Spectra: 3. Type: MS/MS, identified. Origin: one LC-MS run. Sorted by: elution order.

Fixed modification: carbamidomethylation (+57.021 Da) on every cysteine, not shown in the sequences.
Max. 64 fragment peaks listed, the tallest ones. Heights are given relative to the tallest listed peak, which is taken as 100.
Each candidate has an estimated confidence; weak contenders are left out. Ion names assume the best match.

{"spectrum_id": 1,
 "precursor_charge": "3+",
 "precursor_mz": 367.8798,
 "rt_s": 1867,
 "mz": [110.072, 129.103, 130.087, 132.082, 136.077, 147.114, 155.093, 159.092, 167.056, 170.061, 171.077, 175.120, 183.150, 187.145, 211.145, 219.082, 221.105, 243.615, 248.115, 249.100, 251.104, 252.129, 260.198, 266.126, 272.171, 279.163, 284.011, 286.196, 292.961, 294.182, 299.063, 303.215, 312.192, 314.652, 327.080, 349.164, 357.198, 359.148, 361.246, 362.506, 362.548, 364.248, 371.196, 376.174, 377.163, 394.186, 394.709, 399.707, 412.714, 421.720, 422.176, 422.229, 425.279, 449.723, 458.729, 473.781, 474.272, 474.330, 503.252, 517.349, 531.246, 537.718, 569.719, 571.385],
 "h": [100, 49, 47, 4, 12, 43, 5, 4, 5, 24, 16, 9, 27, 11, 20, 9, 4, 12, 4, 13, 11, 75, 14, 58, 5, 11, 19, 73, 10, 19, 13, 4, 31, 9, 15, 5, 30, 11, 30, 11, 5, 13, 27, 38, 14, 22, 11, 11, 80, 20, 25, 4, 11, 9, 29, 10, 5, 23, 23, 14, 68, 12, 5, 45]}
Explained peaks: 147.114 is y1, 260.198 is y2, 361.246 is y3, 474.330 is y4, 571.385 is y5, 286.196 is y5(2+), 266.126 is b2, 394.186 is b3, 531.246 is b4, 314.652 is b5(2+), 371.196 is b6(2+), 421.720 is b7(2+), 129.103 is y1-H2O, 130.087 is y1-NH3, 473.781 is y8-H2O(2+), 474.272 is y8-NH3(2+), 248.115 is b2-H2O, 249.100 is b2-NH3, 376.174 is b3-H2O, 377.163 is b3-NH3, 412.714 is b7-H2O(2+), 503.252 is a4, 183.150 is internal PL-CO, 211.145 is internal PL, 294.182 is internal PLT-H2O, 312.192 is internal PLT, 425.279 is internal PLTL, 110.072 is immonium H
First choice: HQQHPLTLK
Assignment confidence: 99%
Close rivals: n/a
Molecular formula: C49H80N16O13 | Calculated monoisotopic mass: 1100.6091 Da | Intensity explained: 66% | Source protein: Protein kinase C zeta type (PRKCZ, Q05513)

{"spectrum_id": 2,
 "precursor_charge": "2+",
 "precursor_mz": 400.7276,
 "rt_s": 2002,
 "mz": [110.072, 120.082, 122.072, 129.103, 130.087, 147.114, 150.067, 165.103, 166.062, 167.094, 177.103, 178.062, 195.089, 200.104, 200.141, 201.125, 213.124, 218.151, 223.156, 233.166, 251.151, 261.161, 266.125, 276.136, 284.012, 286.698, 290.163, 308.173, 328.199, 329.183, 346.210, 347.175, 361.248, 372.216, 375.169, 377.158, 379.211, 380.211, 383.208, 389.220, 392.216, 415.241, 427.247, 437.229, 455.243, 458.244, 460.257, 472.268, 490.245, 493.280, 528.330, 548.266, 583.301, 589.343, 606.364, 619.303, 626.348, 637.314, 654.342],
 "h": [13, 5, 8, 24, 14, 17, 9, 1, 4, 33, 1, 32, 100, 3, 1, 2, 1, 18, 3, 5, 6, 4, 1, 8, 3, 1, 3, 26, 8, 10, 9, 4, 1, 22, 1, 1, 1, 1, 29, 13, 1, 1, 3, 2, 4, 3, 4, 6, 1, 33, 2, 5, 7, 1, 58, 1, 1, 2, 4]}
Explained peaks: 147.114 is y1, 218.151 is y2, 346.210 is y3, 493.280 is y4, 606.364 is y5, 372.216 is y6(2+), 195.089 is b2, 308.173 is b3, 455.243 is b4, 583.301 is b5, 654.342 is b6, 129.103 is y1-H2O, 130.087 is y1-NH3, 200.141 is y2-H2O, 201.125 is y2-NH3, 328.199 is y3-H2O, 329.183 is y3-NH3, 589.343 is y5-NH3, 290.163 is b3-H2O, 437.229 is b4-H2O, 637.314 is b6-NH3, 167.094 is a2, 427.247 is a4, 626.348 is a6, 392.216 is precursor-NH3(2+), 200.104 is internal QA, 223.156 is internal HL-CO, 233.166 is internal LF-CO, 251.151 is internal HL, 261.161 is internal LF, 276.136 is internal FQ, 347.175 is internal FQA, 389.220 is internal LFQ, 460.257 is internal LFQA, 110.072 is immonium H, 120.082 is immonium F
First choice: GHLFQAK
Assignment confidence: 99%
Close rivals: n/a
Molecular formula: C37H57N11O9 | Calculated monoisotopic mass: 799.4341 Da | Intensity explained: 80% | Source protein: Protein kinase C zeta type (PRKCZ, Q05513)

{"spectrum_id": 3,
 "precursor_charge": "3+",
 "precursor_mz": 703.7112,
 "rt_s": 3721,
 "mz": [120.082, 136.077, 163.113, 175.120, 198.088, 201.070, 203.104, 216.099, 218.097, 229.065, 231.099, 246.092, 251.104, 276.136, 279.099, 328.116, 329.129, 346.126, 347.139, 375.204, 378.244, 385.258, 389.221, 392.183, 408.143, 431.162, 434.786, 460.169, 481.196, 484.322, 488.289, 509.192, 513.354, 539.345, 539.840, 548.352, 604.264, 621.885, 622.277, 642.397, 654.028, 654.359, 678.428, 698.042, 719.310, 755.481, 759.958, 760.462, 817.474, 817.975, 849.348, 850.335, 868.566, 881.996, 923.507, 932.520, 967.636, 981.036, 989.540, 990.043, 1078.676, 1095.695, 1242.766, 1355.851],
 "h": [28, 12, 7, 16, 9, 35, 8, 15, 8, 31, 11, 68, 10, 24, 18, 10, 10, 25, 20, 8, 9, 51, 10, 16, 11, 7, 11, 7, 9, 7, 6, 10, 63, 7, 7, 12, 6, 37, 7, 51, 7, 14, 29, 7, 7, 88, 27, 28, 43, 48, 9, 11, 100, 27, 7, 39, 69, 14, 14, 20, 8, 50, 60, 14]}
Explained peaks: 175.120 is y1, 385.258 is y3, 513.354 is y4, 642.397 is y5, 755.481 is y6, 378.244 is y6(2+), 868.566 is y7, 434.786 is y7(2+), 967.636 is y8, 484.322 is y8(2+), 1095.695 is y9, 548.352 is y9(2+), 1242.766 is y10, 621.885 is y10(2+), 1355.851 is y11, 678.428 is y11(2+), 759.958 is y12(2+), 817.474 is y13(2+), 881.996 is y14(2+), 932.520 is y15(2+), 989.540 is y16(2+), 246.092 is b2, 347.139 is b3, 1078.676 is y9-NH3, 539.345 is y9-H2O(2+), 539.840 is y9-NH3(2+), 923.507 is y15-H2O(2+), 981.036 is y16-NH3(2+), 229.065 is b2-NH3, 329.129 is b3-H2O, 849.348 is b7-H2O, 850.335 is b7-NH3, 218.097 is a2, 698.042 is precursor-NH3(3+), 198.088 is internal NT-H2O, 203.104 is internal TE-CO, 216.099 is internal NT, 231.099 is internal TE, 251.104 is internal DY-CO, 276.136 is internal FQ, 279.099 is internal DY, 328.116 is internal TED-H2O, 346.126 is internal TED, 375.204 is internal FQV, 389.221 is internal LFQ, 392.183 is internal DYL, 408.143 is internal EDY, 460.169 is internal NTED, 488.289 is internal LFQV, 509.192 is internal TEDY, 120.082 is immonium F, 136.077 is immonium Y, 760.462 is y12(2+) iso1, 817.975 is y13(2+) iso1, 990.043 is y16(2+) iso1
First choice: MNTEDYLFQVILEKPIR
Assignment confidence: 99%
Close rivals: n/a
Molecular formula: C96H153N23O28S | Calculated monoisotopic mass: 2108.0976 Da | Intensity explained: 93% | Source protein: Protein kinase C zeta type (PRKCZ, Q05513)

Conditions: Origin (species): Homo sapiens. Fragmentation mode: HCD.